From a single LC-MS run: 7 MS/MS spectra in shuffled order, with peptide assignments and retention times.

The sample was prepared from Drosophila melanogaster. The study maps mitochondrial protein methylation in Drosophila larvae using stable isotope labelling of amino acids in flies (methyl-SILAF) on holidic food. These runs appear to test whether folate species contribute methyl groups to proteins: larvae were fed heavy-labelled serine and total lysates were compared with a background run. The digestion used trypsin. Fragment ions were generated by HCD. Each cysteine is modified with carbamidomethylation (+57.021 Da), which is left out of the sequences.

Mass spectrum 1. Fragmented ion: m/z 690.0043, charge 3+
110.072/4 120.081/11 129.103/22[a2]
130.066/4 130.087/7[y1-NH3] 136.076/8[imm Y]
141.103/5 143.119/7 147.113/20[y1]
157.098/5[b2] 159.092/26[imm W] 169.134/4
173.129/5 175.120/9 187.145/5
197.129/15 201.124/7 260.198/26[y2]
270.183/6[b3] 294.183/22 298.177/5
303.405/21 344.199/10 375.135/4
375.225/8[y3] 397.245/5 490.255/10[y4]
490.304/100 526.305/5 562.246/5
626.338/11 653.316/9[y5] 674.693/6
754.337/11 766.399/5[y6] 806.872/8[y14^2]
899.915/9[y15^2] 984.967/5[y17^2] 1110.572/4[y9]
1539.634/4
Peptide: VGIWGDSDQTDKLYN(+0.98)DIK
Probability: 0.99
RT: 107.1 min

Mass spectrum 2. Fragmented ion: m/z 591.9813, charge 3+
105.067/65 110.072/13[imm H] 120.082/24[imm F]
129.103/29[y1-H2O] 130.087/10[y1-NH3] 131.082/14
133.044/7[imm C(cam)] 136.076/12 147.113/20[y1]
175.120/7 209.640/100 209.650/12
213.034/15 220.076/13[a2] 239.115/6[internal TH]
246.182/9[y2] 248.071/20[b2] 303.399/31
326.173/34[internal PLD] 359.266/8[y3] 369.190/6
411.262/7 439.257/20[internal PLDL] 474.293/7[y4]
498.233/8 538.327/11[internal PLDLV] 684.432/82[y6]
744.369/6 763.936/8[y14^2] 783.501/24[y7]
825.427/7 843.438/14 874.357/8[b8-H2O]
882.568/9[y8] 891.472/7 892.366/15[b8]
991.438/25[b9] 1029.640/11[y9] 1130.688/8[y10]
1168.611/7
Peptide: SCGTTHTFVVPLDLVK
Probability: 0.99
RT: 120.2 min

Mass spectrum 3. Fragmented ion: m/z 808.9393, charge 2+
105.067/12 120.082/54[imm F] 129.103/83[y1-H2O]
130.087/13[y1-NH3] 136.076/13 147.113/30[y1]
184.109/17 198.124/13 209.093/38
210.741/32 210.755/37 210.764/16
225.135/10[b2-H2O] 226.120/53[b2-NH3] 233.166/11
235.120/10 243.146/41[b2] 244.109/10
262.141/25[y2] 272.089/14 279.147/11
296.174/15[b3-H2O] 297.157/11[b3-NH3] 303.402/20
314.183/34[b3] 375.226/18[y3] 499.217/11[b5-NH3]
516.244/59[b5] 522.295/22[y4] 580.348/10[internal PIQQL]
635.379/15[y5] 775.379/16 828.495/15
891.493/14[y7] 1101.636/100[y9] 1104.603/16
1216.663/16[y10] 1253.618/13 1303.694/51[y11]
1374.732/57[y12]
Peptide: NKASDPIQQLFLDK
Probability: 0.99
RT: 117.8 min

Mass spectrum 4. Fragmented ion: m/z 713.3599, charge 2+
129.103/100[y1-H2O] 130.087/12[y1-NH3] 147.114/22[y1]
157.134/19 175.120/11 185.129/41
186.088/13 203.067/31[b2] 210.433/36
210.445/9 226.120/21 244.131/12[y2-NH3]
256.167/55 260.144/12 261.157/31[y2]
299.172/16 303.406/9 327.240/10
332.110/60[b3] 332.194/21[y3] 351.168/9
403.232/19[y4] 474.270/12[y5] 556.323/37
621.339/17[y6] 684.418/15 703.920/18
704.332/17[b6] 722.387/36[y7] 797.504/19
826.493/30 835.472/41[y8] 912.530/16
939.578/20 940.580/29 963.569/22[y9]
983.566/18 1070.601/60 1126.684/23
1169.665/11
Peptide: SDEMKLTFAAANK
Probability: 0.99
RT: 84.4 min

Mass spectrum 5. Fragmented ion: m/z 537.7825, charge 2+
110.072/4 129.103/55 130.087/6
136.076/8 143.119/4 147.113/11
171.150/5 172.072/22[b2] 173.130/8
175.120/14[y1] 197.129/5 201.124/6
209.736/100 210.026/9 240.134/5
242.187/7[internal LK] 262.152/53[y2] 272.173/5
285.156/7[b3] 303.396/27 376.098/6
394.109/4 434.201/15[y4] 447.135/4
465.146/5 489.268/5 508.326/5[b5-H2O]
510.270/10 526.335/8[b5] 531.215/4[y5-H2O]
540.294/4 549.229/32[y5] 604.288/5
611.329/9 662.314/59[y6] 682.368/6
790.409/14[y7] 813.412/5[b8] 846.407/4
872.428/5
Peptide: GNLKLN(+0.98)GDSR
Probability: 0.99
RT: 51.8 min

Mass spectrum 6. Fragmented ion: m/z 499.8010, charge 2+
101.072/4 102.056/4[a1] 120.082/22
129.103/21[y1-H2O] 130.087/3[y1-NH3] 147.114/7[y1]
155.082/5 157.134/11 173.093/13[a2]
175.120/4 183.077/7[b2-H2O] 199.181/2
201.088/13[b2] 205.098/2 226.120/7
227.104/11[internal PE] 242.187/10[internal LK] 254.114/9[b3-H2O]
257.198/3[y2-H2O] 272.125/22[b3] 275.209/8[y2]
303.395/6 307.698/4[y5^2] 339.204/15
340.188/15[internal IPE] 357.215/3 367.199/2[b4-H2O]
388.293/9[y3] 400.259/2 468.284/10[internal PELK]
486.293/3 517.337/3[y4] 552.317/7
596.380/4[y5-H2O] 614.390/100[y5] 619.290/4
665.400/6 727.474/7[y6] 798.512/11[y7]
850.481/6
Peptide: EAAIPELKK
Probability: 0.99
RT: 94.7 min

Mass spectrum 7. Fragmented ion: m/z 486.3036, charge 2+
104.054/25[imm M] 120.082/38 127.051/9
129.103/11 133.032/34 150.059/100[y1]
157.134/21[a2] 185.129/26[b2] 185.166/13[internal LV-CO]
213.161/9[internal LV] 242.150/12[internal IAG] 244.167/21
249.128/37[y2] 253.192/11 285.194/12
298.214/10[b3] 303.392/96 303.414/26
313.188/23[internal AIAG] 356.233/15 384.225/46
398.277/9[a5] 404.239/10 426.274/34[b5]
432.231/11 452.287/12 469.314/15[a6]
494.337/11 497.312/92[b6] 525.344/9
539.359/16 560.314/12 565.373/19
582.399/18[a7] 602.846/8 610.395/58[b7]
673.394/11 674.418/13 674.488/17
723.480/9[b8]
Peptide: IAIAGALLVM
Probability: 0.99
RT: 139.6 min